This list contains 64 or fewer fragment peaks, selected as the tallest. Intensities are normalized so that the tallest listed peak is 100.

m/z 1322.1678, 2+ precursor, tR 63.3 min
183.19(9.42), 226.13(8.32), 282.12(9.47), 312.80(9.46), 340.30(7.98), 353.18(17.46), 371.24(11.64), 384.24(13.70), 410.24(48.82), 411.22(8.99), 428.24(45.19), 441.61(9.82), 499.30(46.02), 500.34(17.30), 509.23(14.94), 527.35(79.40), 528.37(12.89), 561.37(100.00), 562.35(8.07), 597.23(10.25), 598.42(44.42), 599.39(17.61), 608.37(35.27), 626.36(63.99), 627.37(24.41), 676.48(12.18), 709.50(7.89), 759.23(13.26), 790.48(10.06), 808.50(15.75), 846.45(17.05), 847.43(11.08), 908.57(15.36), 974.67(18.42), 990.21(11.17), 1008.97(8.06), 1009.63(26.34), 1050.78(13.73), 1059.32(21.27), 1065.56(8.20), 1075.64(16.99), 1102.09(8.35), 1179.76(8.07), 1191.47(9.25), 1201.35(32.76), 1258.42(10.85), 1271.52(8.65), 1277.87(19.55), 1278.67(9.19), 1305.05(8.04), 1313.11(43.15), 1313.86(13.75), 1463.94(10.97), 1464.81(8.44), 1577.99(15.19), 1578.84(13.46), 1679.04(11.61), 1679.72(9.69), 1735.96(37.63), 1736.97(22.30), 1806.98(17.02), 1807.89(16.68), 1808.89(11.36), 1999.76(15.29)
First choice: (fo)-VDKGVVPLAGTDGETTTQGLDGLSER - 0.85
Chemical formula: C110H183N31O44
Calculated mass: 2642.3035 Da
Mass error: +6.6 ppm
Cleavages seen: 15 of 25
Neutral mass: 2642.321 Da
Fragment assignments: 561.37: y_5; 676.48: y_6; 846.45: y_8; 974.67: y_9; 1075.64: y_10; 1277.87: y_12; 1463.94: y_14; 1679.72: y_16; 1807.89: y_18; 1009.63: y_20++; 1059.32: y_21++; 1201.35: y_24++; 371.24: b_3; 428.24: b_4; 527.35: b_5; 626.36: b_6; 1065.56: b_11; 226.13: b_2-NH3; 353.18: b_3-H2O; 410.24: b_4-H2O; 509.23: b_5-H2O; 608.37: b_6-H2O; 499.30: a_5; 598.42: a_6; 808.50: a_8; 1313.11: precursor-H2O++; 528.37: b_5 isotope; 562.35: y_5 isotope; 627.37: b_6 isotope; 847.43: y_8 isotope; 1278.67: y_12 isotope; 1464.81: y_14 isotope; 1808.89: y_18 isotope

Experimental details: The sample derives from Homo sapiens. Recorded for this sample: material: skeletal muscle biopsy; clinical group: healthy (no neuromuscular disorder); extract: whole tissue protein lysate, tryptic digest. Protein digestion was performed with trypsin. Spectra were recorded on Orbitrap Fusion Lumos using HCD fragmentation. Fragment masses are of low resolution, good to about 0.5 m/z.